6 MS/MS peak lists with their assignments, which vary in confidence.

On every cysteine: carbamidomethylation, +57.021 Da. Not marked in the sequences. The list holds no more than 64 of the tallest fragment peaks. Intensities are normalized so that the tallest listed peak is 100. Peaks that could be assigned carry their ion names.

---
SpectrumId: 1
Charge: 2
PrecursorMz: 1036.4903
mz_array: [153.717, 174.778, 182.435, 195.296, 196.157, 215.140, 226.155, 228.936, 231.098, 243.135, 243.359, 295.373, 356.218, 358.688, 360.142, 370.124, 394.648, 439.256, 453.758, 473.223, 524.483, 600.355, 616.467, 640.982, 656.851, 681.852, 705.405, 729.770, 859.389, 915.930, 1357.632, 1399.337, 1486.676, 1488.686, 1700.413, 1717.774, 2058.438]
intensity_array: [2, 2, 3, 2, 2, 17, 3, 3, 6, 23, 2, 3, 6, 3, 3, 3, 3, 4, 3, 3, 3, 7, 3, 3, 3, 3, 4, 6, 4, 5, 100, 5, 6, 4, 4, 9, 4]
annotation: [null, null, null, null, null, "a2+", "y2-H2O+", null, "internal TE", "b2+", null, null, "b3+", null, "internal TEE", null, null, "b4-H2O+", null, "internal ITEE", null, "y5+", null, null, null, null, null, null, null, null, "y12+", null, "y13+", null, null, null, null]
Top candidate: EIITEEPSEEEADMPKPK - fairly confident

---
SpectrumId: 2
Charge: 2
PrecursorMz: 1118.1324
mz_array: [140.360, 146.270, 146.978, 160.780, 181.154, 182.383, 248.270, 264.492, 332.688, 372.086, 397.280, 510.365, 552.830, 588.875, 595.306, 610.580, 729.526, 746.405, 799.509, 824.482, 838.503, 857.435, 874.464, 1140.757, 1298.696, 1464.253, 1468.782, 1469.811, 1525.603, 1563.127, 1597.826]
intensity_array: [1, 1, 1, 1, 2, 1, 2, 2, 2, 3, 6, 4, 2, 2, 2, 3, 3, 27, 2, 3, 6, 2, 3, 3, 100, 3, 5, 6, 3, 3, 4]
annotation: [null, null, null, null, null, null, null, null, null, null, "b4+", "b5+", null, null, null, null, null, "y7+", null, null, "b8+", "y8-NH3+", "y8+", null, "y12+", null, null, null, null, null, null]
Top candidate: VLLALQEAVPEVVQPTSVQSK - fairly confident

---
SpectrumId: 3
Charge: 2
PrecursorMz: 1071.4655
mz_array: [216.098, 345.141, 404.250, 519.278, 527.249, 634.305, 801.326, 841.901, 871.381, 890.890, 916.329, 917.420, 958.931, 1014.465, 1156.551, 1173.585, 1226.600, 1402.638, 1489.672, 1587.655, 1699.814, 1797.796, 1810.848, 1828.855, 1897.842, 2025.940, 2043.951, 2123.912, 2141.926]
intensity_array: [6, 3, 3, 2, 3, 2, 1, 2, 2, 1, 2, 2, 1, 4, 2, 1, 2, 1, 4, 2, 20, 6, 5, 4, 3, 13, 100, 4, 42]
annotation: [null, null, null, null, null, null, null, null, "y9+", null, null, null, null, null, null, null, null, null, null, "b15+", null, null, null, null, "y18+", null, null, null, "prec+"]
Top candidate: [+42.0106]-MAEPLKEEDGEDGSGEPPGR - tentative

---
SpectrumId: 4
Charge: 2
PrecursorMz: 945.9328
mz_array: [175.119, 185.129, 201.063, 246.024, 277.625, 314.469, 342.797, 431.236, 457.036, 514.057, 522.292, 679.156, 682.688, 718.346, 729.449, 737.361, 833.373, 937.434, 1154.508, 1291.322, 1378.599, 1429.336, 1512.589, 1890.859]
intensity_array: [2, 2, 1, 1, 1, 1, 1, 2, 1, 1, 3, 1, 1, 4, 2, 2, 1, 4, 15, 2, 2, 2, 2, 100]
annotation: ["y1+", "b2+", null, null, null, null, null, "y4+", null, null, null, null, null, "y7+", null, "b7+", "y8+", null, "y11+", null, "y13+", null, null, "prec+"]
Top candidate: LAEAQSHSFSDSAEAGQR - fairly confident

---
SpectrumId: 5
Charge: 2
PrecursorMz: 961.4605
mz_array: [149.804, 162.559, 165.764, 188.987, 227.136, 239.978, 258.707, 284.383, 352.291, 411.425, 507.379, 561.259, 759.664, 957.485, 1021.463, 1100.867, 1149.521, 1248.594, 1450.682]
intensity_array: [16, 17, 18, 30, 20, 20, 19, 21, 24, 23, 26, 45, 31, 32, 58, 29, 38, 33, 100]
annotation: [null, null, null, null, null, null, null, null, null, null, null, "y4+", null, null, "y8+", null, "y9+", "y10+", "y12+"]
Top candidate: EQTLTTVQTEMVEQER - fairly confident

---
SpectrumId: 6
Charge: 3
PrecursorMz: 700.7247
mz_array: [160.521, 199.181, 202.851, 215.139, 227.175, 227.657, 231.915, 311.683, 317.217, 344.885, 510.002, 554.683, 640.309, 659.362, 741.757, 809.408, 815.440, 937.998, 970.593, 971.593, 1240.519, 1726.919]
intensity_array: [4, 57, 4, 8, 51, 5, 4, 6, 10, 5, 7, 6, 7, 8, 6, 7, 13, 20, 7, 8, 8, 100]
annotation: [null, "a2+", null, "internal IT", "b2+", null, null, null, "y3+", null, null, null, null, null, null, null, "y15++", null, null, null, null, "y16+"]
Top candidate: IIFPAAEDKDQDLITIIGK - tentative

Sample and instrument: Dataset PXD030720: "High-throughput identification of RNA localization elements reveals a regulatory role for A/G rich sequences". The sample comes from Mus musculus. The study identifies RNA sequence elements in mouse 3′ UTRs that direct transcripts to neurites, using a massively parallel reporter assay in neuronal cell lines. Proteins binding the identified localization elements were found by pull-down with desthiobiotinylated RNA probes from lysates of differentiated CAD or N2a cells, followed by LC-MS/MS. The proteins had been digested by trypsin. Instrument of acquisition: Q Exactive HF. The software merged each recognised isotope cluster into one peak at charge 1.